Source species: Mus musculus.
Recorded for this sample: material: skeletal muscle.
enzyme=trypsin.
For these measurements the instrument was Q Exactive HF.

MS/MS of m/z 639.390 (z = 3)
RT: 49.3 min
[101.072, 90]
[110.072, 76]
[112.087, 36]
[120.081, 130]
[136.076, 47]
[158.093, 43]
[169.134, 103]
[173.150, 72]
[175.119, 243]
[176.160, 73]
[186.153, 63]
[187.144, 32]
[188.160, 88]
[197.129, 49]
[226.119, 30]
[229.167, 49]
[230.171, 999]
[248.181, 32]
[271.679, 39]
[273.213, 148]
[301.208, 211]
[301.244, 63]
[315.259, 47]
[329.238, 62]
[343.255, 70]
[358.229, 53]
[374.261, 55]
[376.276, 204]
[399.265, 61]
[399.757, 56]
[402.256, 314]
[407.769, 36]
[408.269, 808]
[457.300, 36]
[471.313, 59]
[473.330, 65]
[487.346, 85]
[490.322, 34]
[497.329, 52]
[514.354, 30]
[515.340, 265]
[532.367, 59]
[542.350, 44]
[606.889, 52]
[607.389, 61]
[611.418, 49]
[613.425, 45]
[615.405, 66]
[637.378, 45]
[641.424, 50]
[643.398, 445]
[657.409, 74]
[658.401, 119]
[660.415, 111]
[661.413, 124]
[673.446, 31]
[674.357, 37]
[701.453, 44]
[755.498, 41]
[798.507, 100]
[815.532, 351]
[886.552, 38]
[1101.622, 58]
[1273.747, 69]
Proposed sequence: (tmt)-ATIQPVFDPSK(tmt)VR, probability 90%
Modified residues: a TMT 6/10/11-plex tag on the N-terminus and a TMT 6/10/11-plex tag on K11 | Calculated monoisotopic mass: 1915.1297 Da | Matched intensity: 70% | Protein: Filamin-C (Flnc, Q8VHX6) | Observed mass: 1915.148 Da | Order not shown by the fragments: P5-D8, P9-V12
Peak labels: Imm-Q (101.07), Imm-R-NH3 (112.09), Imm-F (120.08), y1-NH3 (158.09), int PV-CO (169.13), y1 (175.12), int PV (197.13), int QP (226.12), cleaved tag (230.17), a1 (273.21), b1 (301.21), a2 (374.26), y5-H2O(2+) (399.27), y5-NH3(2+) (399.76), b2 (402.26), y5(2+) (408.27), a3 (487.35), b3-H2O (497.33), b3 (515.34), int PSK(tmt) (542.35), a4 (615.41), y9(2+) (637.38), int PSK(tmt)V (641.42), b4 (643.40), y4-NH3 (701.45), y5-NH3 (798.51), y5 (815.53), b8 (1101.62), y9 (1273.75)